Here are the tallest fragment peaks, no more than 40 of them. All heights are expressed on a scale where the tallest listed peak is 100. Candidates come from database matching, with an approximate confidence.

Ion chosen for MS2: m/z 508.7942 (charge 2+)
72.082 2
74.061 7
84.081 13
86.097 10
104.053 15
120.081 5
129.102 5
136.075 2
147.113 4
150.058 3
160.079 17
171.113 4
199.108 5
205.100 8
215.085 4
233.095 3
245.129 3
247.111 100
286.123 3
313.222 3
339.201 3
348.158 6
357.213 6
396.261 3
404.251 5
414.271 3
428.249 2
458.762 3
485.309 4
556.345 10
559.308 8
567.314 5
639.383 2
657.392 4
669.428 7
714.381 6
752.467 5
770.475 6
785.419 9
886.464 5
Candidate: KALTAAITPM - 99%
Molecular formula: C45H81N11O13S
Monoisotopic mass: 1015.5736 Da
Mass error: +0.2 ppm
Cleavages seen: 7 of 9
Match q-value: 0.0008
Protein match: Eukaryotic translation initiation factor 3 subunit J (HCR1, Q05775)
Residues: 155-164
Organism: Saccharomyces cerevisiae
Order taken from the database: K1-L3
Ions assigned: 150.058: y1, 247.111: y2, 348.158: y3, 313.222: b3, 414.271: b4, 485.309: b5, 556.345: b6, 669.428: b7, 770.475: b8, 396.261: b4-H2O, 752.467: b8-H2O, 171.113: int. TP-CO, 199.108: int. TP, 357.213: int. ALTA, 74.061: imm(T), 84.081: imm(K-NH3), 86.097: imm(L/I), 104.053: imm(M)

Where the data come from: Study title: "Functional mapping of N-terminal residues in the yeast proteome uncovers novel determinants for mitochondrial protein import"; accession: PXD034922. The sample material stems from Saccharomyces cerevisiae. The study tests whether N-terminal acetyltransferases NatA, NatB and NatC bind translating ribosomes that make specific sets of proteins, especially mitochondrial precursors for NatC. Protein A-tagged catalytic subunits (Ard1p, Nat3p, Mak3p) were immunoprecipitated by selective translating ribosome affinity purification, with an untagged strain as control. Co-purified proteins were identified by label-free LC-MS/MS in two independent experiments. Sample details: strain: BY4741; material: cells; genotype: ARD1-protein A tagged; treatment: bait Ard1p (NatA); extract: IgG affinity purification of translating ribosomes (sel-TRAP). Proteolysis: trypsin. These are HCD spectra acquired on Q Exactive.